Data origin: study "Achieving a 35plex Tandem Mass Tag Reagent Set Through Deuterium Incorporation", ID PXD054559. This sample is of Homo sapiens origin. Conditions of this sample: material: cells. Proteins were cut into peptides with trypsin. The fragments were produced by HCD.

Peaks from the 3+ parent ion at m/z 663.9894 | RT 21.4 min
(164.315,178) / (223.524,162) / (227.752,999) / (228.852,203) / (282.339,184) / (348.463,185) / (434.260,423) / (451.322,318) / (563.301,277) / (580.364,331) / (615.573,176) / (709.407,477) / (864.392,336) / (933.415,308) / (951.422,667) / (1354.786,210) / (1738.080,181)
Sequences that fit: {"(tmtpro)-EEGEDSMAQEEK(tmtpro)": "high"}
Formula: C69[13C]14H134N16[15N]4O33S; Calculated mass: 1988.9494 Da; Precursor error: -1.5 ppm; Bond coverage: 7 of 11; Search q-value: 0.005; Neutral mass: 1988.946 Da; Stretches of unproven order: G3-D5, M7-Q9
Labelled peaks:
* 434.26 = b1
* 451.32 = y1
* 563.30 = b2
* 580.36 = y2
* 709.41 = y3
* 864.39 = b5
* 933.42 = b6-H2O
* 951.42 = b6